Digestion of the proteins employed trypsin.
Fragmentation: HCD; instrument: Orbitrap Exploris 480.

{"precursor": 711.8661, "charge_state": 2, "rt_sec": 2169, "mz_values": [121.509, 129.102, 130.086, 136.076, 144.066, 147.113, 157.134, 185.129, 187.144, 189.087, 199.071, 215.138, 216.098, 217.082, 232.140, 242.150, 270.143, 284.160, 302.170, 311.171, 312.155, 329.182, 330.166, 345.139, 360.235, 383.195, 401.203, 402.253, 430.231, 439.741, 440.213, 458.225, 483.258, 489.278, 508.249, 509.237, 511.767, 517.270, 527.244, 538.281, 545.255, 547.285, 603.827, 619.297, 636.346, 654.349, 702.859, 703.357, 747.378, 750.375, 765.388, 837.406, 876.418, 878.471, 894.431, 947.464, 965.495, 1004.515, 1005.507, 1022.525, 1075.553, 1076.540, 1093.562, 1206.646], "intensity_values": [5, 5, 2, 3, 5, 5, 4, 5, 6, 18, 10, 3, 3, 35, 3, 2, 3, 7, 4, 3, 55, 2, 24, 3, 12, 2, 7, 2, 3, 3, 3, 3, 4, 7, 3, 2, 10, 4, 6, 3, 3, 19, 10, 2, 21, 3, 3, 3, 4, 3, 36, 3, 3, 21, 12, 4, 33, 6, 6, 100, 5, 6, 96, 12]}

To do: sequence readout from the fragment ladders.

The precursor's neutral mass is 1421.718 Da, given m/z 711.8661 and charge 2+.

y ions in order from the C-terminus, measured from water plus a proton (19.018):
y1 147.113: +128.095 = K
y3 360.235: +213.122 = maybe G + R, or N + V; order not shown
y4 489.278: +129.043 = E
y5 636.346: +147.068 = F
y6 765.388: +129.042 = E
y7 878.471: +113.083 = L/I
y9 1022.525: +144.054 = maybe G + S; order not shown
y10 1093.562: +71.037 = A
y11 1206.646: +113.084 = L/I
From the last y ion to the intact peptide (MH+): 216.08 = maybe D + T, or E + S; order not shown

b ladder from the N-terminus, baseline proton = 1.007:
b2 217.082: +216.075 = maybe D + T, or E + S; order not shown
b3 330.166: +113.084 = L/I
b4 401.203: +71.037 = A
b5 458.225: +57.022 = G
b6 545.255: +87.030 = S

What the steps support is [216.075 Da]LAGSLEFE[213.122 Da]K; they leave the rest open. Read L as L or I.

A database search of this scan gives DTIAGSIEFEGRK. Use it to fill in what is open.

216.075: DT, 216.075 by calculation
213.122: GR, 213.123 by calculation
The peptide's calculated mass is 1421.715 Da.

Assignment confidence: 0.99
Fragment annotation:
129.102: y1-H2O
130.086: y1-NH3
147.113: y1
157.134: internal IA-CO
185.129: internal IA
187.144: internal TI-CO
189.087: a2
199.071: b2-H2O
215.138: internal TI
216.098: internal AGS
217.082: b2
242.150: internal IAG
302.170: a3
312.155: b3-H2O
329.182: internal IAGS
330.166: b3
360.235: y3
383.195: y6²⁺
401.203: b4
430.231: a5
439.741: y7²⁺
440.213: b5-H2O
458.225: b5
483.258: y8²⁺
489.278: y4
511.767: y9²⁺
527.244: b6-H2O
538.281: y10-H2O²⁺
545.255: b6
547.285: y10²⁺
603.827: y11²⁺
636.346: y5
654.349: y12²⁺
702.859: precursor-H2O²⁺
703.357: precursor-NH3²⁺
747.378: y6-H2O
765.388: y6
878.471: y7
1004.515: y9-H2O
1005.507: y9-NH3
1022.525: y9
1075.553: y10-H2O
1076.540: y10-NH3
1093.562: y10
1206.646: y11